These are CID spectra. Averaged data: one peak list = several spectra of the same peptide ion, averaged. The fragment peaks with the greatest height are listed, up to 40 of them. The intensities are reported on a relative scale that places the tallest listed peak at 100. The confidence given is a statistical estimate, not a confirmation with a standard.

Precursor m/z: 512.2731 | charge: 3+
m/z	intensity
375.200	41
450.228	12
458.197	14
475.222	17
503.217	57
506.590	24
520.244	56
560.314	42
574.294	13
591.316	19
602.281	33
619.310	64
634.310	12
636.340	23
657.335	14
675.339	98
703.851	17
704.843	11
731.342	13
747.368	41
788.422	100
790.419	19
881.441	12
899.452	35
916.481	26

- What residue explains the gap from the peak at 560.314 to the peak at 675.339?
  The spacing of 115.025 matches aspartate (D), whose residue mass is 115.027.

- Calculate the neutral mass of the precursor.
  Using (m/z − 1.00728) × 3, the mass is 1533.797 Da.

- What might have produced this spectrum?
  KYNNVQLDGKPMK - 0.99

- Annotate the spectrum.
  * 375.200 = y3
* 450.228 = y8-NH3++
* 503.217 = b4-NH3
* 506.590 = p-NH3+++
* 520.244 = b4
* 560.314 = y5
* 591.316 = a5
* 602.281 = b5-NH3
* 619.310 = b5
* 657.335 = y6-H2O
* 675.339 = y6
* 703.851 = y12++
* 747.368 = b6
* 788.422 = y7
* 899.452 = y8-NH3
* 916.481 = y8

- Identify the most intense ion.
  The m/z 788.422 peak is y7, meaning the last 7 residues (LDGKPMK), charge 1+.

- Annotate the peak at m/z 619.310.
  You are looking at b5 at m/z 619.310, which corresponds to the first 5 residues (KYNNV), charge 1+.

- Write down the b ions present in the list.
  b4, b5 and b6.

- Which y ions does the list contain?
  y3, y5, y6, y7, y8 and y12.